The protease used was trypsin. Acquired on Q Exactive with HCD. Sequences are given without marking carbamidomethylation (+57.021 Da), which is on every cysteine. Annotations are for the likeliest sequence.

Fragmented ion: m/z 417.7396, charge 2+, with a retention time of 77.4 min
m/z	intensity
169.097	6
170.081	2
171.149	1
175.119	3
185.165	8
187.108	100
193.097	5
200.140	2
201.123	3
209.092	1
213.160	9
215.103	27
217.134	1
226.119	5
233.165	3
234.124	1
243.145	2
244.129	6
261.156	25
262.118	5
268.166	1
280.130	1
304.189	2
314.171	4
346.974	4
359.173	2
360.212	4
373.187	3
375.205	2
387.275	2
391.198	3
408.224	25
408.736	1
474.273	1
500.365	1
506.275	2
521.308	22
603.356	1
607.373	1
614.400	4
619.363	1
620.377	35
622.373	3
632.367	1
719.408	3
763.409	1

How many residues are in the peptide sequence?
7 residues long.

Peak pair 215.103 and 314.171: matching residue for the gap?
For a gap of 99.068, the match is valine (V), with residue mass 99.068.

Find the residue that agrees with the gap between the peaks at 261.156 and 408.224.
It works out to 147.068, which fits phenylalanine (F) (residue mass 147.068).

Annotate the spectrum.
internal-VL-CO	185.165
a2	187.108
internal-VL	213.160
b2	215.103
internal-FN-CO	234.124
y2-H2O	243.145
y2-NH3	244.129
y2	261.156
internal-FN	262.118
b3	314.171
internal-LFN	375.205
y3-NH3	391.198
y3	408.224
p-H2O^2+	408.736
internal-VLFN	474.273
y4	521.308
y5-NH3	603.356
y5	620.377

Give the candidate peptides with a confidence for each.
DVVLFNK
Probability correct: 95%
Other candidates: n/a

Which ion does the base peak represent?
Peak m/z 187.108 -> a2: the first 2 residues (DV), charge 1+, minus CO.

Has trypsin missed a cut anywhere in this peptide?
No, none.

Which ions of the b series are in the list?
b2 and b3.